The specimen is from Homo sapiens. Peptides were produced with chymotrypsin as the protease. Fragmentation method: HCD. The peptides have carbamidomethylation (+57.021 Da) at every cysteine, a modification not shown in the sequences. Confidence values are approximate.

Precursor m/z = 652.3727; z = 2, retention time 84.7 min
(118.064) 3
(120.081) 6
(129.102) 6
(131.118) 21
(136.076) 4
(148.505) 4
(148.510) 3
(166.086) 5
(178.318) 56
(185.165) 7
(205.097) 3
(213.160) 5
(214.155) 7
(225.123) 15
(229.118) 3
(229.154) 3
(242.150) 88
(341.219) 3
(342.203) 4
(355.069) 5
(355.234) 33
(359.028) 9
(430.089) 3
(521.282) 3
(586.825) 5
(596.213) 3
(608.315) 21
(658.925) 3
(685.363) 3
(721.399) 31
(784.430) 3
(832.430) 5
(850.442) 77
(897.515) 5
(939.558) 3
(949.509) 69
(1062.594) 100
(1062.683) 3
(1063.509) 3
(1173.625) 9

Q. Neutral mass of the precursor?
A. 1302.731 Da = 2 × (m/z − 1.00728).

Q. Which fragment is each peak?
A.
166.09 y1 +F
521.28 y4 +RAQ
608.32 y5 +S
721.40 y6 +I
850.44 y7 +E
949.51 y8 +V
1062.59 y9 +L
242.15 b2 +LQ
355.23 b3 +L
939.56 b8
832.43 y7-H2O
1173.63 y10-NH3
586.83 y10-H2O^2+
225.12 b2-NH3
214.16 a2
185.17 internal-LV-CO
213.16 internal-LV
229.12 internal-VE
341.22 internal-QLV
342.20 internal-LVE
120.08 imm F

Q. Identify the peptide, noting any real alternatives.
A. LQLVEISRAQF
Match confidence: 0.99